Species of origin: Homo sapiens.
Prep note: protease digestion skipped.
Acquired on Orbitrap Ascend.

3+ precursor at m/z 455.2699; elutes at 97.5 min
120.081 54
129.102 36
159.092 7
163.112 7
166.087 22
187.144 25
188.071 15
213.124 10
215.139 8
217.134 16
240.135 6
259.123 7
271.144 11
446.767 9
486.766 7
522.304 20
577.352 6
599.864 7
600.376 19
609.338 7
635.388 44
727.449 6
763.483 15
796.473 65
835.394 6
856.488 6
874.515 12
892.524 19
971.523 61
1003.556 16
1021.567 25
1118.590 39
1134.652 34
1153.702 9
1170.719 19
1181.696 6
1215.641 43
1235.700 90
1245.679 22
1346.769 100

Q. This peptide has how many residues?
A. It contains 11 residues.

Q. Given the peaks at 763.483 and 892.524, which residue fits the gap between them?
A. Gap 129.041: glutamate (E), residue mass 129.043.

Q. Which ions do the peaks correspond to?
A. y(1) +F at 166.087 | y(4) +RSL at 522.304 | y(5) +L at 635.388 | y(6) +K at 763.483 | y(7) +E at 892.524 | y(7)^2+ at 446.767 | y(8) +E at 1021.567 | y(9) +L at 1134.652 | y(10) +T at 1235.700 | b(10)^2+ at 599.864 | y(7)-H2O at 874.515 | y(8)-H2O at 1003.556 | b(2)-NH3 at 213.124 | b(10)-NH3 at 1181.696 | internal-TL-CO at 187.144 | internal-TL at 215.139 | immonium F at 120.081

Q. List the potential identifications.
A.
* KTLEEKLRSLF, probability 99%